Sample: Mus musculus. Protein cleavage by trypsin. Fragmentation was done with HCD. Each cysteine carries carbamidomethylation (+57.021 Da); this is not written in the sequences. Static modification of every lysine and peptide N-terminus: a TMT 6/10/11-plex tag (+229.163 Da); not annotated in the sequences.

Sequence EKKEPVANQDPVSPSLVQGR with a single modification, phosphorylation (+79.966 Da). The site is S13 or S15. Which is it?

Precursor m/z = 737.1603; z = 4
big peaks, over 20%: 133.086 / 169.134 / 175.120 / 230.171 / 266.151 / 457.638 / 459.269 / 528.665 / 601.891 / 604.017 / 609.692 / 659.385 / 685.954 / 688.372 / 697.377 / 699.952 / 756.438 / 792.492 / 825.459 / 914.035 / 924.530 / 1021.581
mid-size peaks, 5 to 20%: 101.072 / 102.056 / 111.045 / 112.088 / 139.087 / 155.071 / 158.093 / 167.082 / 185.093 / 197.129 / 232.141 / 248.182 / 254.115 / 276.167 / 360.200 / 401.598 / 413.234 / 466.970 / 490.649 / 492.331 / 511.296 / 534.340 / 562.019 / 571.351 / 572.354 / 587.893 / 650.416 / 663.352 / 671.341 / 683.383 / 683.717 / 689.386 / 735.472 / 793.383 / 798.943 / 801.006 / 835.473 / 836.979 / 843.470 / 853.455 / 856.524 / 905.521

The residue carrying it is S13: EKKEPVANQDPVS[Phospho]PSLVQGR. The modification must be on S13, not on S15, to fit y6 at 659.385 and y7 at 756.438.

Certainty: very strong, 99%
Annotation: 175.12 = y1 | 232.14 = y2 | 360.20 = y3 | 459.27 = y4 | 572.35 = y5 | 659.39 = y6 | 756.44 = y7 | 601.89 = b4++ | 401.60 = b4+++ | 650.42 = b5++ | 699.95 = b6++ | 466.97 = b6+++ | 735.47 = b7++ | 490.65 = b7+++ | 792.49 = b8++ | 528.67 = b8+++ | 856.52 = b9++ | 571.35 = b9+++ | 914.04 = b10++ | 609.69 = b10+++ | 158.09 = y1-NH3 | 825.46 = y8-H3PO4 | 413.23 = y8-H3PO4++ | 924.53 = y9-H3PO4 | 1021.58 = y10-H3PO4 | 511.30 = y10-H3PO4++ | 905.52 = b10-NH3++ | 167.08 = internal-PS-H2O | 169.13 = internal-PV-CO | 185.09 = internal-PS | 197.13 = internal-PV | 101.07 = imm. Q | 102.06 = imm. E | 112.09 = imm. R-NH3 | 230.17 = cleaved tag